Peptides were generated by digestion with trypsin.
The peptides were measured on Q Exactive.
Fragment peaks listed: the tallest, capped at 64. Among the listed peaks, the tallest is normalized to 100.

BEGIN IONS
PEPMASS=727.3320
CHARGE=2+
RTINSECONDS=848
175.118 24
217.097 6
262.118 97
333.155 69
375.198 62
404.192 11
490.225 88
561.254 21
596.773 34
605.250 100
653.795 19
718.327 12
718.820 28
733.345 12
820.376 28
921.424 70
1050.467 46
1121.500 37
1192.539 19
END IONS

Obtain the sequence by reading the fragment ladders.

Taking the precursor at m/z 727.3320 with its charge of 2+, we get a neutral mass of 1452.649 Da.

The y series goes from the C-terminus, and its starting value is water plus a proton (19.018):
y1 175.118: +156.100 = R
y3 375.198: +200.080 = a gap that could be A + E
y4 490.225: +115.027 = D
y5 605.250: +115.025 = D
y6 733.345: +128.095 = K
y7 820.376: +87.031 = S
y8 921.424: +101.048 = T
y9 1050.467: +129.043 = E
y10 1121.500: +71.033 = A
y11 1192.539: +71.039 = A
What remains between the final y ion and the whole peptide (MH+)? 261.12 = a gap that could be F + N

b ions: N-terminus first, starting mass one proton (1.007):
b2 262.118: +261.111 = a gap that could be F + N
b3 333.155: +71.037 = A
b4 404.192: +71.037 = A

From these steps alone: (261.111 Da)AAETSKDD(200.080 Da)R.

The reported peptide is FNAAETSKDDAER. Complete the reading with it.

FN accounts for the 261.111 gap (calc. 261.111).
AE accounts for the 200.080 gap (calc. 200.080).
The peptide's calculated mass is 1452.648 Da.

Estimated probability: 99%
Annotation: y1 (175.12), b2 (262.12), b3 (333.16), y3 (375.20), b4 (404.19), y4 (490.23), y10^2 (561.25), y11^2 (596.77), y5 (605.25), y12^2 (653.80), precursor-18^2 (718.33), precursor-17^2 (718.82), y6 (733.35), y7 (820.38), y8 (921.42), y9 (1050.47), y10 (1121.50), y11 (1192.54)